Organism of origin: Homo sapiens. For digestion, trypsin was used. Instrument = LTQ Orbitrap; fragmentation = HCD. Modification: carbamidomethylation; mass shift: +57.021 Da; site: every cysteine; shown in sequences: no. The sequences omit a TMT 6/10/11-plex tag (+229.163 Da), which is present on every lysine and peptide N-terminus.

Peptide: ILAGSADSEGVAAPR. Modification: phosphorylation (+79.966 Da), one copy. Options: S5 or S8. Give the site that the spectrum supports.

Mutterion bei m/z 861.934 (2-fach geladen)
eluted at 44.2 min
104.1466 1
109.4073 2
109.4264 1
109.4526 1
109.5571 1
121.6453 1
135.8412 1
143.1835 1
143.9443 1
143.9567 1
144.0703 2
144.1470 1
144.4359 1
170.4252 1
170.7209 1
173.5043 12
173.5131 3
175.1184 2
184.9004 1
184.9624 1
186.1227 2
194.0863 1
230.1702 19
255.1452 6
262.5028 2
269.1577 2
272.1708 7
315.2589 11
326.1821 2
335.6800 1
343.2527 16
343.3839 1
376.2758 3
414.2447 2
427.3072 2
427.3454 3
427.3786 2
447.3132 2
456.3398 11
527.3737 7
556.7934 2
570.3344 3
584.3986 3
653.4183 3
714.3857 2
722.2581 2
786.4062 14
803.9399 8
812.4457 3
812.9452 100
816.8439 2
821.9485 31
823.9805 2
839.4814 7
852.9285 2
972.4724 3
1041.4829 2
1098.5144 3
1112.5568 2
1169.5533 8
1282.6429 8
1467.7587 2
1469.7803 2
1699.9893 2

The ion evidence from y8 at 786.4062 and y10 at 972.4724 matches a modified S5 and not a modification on S8. Modification site S5, peptide ILAGS[+79.9663]ADSEGVAAPR.

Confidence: 99%
Assignments: 175.12 is y1, 230.17 is tag ion, 255.15 is y2-17, 272.17 is y2, 315.26 is a1, 326.18 is y3-17, 343.25 is b1, 414.24 is y4, 456.34 is b2, 527.37 is b3, 570.33 is y6, 584.40 is b4, 653.42 is b5-98, 786.41 is y8, 812.95 is precursor-98^2, 839.48 is b7-98, 852.93 is precursor-18^2, 972.47 is y10, 1098.51 is y12-98, 1169.55 is y13-98, 1282.64 is y14-98